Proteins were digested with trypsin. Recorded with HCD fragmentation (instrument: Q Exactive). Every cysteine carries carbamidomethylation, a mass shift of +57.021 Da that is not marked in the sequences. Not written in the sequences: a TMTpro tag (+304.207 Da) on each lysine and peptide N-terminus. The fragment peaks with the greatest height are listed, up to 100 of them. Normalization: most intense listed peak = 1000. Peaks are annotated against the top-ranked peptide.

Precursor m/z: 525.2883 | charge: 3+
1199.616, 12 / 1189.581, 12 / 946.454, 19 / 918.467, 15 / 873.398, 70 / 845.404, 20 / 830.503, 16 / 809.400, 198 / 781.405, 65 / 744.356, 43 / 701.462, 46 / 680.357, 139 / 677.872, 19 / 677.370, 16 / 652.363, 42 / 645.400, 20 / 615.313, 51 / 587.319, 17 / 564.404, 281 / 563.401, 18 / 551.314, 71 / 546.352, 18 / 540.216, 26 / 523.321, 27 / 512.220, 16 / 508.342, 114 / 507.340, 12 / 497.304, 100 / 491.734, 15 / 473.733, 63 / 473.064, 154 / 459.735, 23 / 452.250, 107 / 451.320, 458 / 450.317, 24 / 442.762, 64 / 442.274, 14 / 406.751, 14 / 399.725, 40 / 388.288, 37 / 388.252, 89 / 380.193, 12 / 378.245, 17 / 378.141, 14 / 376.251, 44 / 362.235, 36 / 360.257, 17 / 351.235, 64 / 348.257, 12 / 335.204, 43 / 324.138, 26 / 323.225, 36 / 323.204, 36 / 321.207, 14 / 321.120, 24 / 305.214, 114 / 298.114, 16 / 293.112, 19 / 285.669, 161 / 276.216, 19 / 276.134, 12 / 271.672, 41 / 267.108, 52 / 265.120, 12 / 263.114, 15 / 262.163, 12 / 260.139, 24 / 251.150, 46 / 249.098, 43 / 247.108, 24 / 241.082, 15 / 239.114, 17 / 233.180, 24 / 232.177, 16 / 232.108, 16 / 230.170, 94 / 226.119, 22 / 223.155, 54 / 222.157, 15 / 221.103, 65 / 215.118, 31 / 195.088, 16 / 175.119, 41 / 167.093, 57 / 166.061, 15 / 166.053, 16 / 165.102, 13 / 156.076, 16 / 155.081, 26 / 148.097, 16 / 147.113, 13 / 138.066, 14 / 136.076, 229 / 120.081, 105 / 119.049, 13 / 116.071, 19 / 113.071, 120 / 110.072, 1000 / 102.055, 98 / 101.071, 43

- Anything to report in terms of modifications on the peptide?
  Affirmative: oxidation on M1.

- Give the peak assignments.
  y1 +K at 451.320, y2 +L at 564.404, y3 +H at 701.462, y3++ at 351.235, y4 +E at 830.503, b1 +M(+15.99) at 452.250, b2 +Y at 615.313, b3 +E at 744.356, b4 +E at 873.398, y4-H2O++ at 406.751, b2-CH4SO at 551.314, b3-CH4SO at 680.357, b4-CH4SO at 809.400, b5-CH4SO at 946.454, a2 at 587.319, a4 at 845.404, internal-HL-CO at 223.155, internal-EH-CO at 239.114, internal-EH-H2O at 249.098, internal-HL at 251.150, internal-YE-CO at 265.120, internal-EH at 267.108, internal-YE at 293.112, internal-EHL at 380.193, imm(E) at 102.055, imm(H) at 110.072, imm(Y) at 136.076, cleaved tag at 305.214

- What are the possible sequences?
  M(+15.99)YEEHLK
Match confidence: high
Close rivals: -

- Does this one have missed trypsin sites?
  None present.

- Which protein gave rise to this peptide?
  Enhancer of rudimentary homolog (ERH, P84090), residues 35 to 41.